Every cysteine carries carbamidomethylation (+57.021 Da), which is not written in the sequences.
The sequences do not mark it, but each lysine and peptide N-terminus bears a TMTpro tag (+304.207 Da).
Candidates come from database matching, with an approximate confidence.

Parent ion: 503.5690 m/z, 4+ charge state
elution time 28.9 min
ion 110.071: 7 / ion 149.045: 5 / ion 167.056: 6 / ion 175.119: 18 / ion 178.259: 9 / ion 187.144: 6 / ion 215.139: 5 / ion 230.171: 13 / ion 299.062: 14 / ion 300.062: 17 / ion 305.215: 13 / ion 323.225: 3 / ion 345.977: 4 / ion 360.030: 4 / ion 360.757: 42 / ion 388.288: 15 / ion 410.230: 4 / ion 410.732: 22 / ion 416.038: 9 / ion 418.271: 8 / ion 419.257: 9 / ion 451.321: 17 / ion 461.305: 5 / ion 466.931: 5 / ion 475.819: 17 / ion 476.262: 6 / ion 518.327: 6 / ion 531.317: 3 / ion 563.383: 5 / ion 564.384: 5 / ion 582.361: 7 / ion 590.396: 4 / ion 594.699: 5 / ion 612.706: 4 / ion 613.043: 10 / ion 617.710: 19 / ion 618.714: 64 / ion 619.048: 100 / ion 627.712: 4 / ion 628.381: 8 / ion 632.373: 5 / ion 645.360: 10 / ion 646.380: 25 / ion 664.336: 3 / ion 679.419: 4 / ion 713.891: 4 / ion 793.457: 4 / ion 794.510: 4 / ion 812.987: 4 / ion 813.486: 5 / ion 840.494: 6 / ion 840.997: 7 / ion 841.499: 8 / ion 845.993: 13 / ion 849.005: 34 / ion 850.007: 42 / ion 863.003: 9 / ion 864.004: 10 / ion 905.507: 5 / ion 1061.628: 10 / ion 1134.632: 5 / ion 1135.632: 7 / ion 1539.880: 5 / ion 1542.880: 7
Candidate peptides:
1) NVKPEDIKR (prob. 99%)
Modifications: only the fixed ones; Chemical formula: C71[13C]21H158N18[15N]6O24; Precursor mass error: +3.1 ppm; Intensity explained: 20%; Bonds covered: 6 of 8; Protein's organism: Mus musculus; Neutral mass: 2010.247 Da
Fragment annotation: y1+ at 175.119, y3++ at 360.757, y4++ at 418.271, y6+ at 1061.628, y6++ at 531.317, b1+ at 419.257, b2+ at 518.327, b3++ at 475.819, b6++ at 646.380, y2-NH3+ at 590.396, intact tag at 305.215

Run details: Biological source: Mus musculus. Experimental condition: material: heart. The peptides come from proteins digested with trypsin. Fragmentation by HCD; spectra measured on Orbitrap Fusion Lumos.